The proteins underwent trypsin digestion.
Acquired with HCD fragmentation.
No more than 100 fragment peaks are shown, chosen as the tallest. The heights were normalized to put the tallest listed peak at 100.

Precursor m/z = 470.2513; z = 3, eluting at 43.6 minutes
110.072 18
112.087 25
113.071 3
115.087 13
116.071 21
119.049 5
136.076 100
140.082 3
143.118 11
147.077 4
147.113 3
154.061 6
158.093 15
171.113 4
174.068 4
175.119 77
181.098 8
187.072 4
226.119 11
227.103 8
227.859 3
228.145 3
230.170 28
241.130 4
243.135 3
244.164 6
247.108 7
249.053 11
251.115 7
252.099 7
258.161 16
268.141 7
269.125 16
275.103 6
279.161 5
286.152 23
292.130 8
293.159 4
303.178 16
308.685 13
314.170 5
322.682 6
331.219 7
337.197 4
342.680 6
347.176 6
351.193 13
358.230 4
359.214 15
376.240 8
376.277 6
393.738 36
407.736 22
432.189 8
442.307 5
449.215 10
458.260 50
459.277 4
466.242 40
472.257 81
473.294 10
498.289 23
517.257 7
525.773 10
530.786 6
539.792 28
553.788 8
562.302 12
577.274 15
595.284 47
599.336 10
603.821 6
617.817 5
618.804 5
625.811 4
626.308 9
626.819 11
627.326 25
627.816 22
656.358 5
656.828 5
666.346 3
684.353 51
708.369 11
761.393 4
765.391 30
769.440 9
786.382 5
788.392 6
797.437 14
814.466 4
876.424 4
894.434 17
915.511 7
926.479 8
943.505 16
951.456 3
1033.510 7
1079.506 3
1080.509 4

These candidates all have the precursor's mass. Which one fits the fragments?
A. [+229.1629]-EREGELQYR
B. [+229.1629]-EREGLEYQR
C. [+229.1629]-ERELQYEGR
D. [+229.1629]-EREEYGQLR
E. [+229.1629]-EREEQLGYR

Best fit: B
Matches among the b and y ions: 13 for A, 18 for B, 9 for C, 8 for D and 8 for E.

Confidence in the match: very high
Peak identities:
112.087  imm(R-NH3)
136.076  imm(Y)
143.118  internal GL-CO
158.093  y1-NH3+
171.113  internal GL
175.119  y1+
187.072  internal EG
230.170  cleaved tag
243.135  internal LE
258.161  b2++
286.152  y2-NH3+
292.130  internal YQ
303.178  y2+
314.170  b3-NH3++
322.682  b3++
331.219  a1+
342.680  b4-NH3++
351.193  b4++
359.214  b1+
407.736  b5++
449.215  y3-NH3+
466.242  y3+
472.257  b6++
498.289  b2-NH3+
517.257  y8-NH3++
525.773  y8++
553.788  b7++
577.274  y4-H2O+
595.284  y4+
617.817  b8++
627.326  b3-NH3+
684.353  b4-NH3+
708.369  y5+
765.391  y6+
797.437  b5-NH3+
814.466  b5+
876.424  y7-H2O+
894.434  y7+
915.511  a6+
926.479  b6-NH3+
943.505  b6+
1033.510  y8-NH3+